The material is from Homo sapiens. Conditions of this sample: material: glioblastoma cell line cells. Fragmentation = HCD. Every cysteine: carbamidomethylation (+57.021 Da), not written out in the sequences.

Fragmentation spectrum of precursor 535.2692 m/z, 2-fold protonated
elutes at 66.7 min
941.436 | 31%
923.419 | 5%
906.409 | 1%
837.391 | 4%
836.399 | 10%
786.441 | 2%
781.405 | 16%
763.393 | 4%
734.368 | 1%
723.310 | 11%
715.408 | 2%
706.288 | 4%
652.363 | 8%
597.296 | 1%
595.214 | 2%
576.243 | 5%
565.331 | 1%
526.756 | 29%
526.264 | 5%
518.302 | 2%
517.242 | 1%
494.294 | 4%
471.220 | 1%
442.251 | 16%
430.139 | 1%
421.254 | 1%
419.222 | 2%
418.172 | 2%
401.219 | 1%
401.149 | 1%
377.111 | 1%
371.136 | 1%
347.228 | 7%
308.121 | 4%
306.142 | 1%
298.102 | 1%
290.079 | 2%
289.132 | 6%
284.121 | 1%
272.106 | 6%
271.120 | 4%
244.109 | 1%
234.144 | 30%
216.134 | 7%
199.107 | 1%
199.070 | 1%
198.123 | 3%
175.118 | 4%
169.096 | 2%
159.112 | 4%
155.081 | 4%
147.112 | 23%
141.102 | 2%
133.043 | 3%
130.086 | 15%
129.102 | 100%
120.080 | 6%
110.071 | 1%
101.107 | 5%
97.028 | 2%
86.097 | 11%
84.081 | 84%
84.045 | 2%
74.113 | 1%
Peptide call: KCESAFLSK (prob. 0.99)
PTMs: only the fixed ones; Formula: C46H76N12O15S; Calculated monoisotopic mass: 1068.5274 Da; Share of listed intensity explained: 86%; Bonds covered: 8 of 8; Organism: Homo sapiens; Precursor neutral mass: 1068.524 Da; Residues whose order the peaks leave open: none
Peak labels:
m/z 84.045: imm E-H2O
m/z 84.081: imm K-NH3
m/z 86.097: imm L/I
m/z 101.107: a1
m/z 120.080: imm F
m/z 129.102: y1-H2O
m/z 130.086: y1-NH3
m/z 133.043: imm C(cam)
m/z 147.112: y1
m/z 216.134: y2-H2O
m/z 234.144: y2
m/z 271.120: b2-H2O
m/z 272.106: b2-NH3
m/z 289.132: b2
m/z 290.079: CE internal
m/z 306.142: SAF internal
m/z 347.228: y3
m/z 377.111: CES internal
m/z 401.149: b3-NH3
m/z 418.172: b3
m/z 471.220: y8²⁺
m/z 494.294: y4
m/z 526.264: p-H2O²⁺
m/z 526.756: p-NH3²⁺
m/z 565.331: y5
m/z 576.243: b5
m/z 652.363: y6
m/z 706.288: b6-NH3
m/z 723.310: b6
m/z 763.393: y7-H2O
m/z 781.405: y7
m/z 836.399: b7
m/z 923.419: b8
m/z 941.436: y8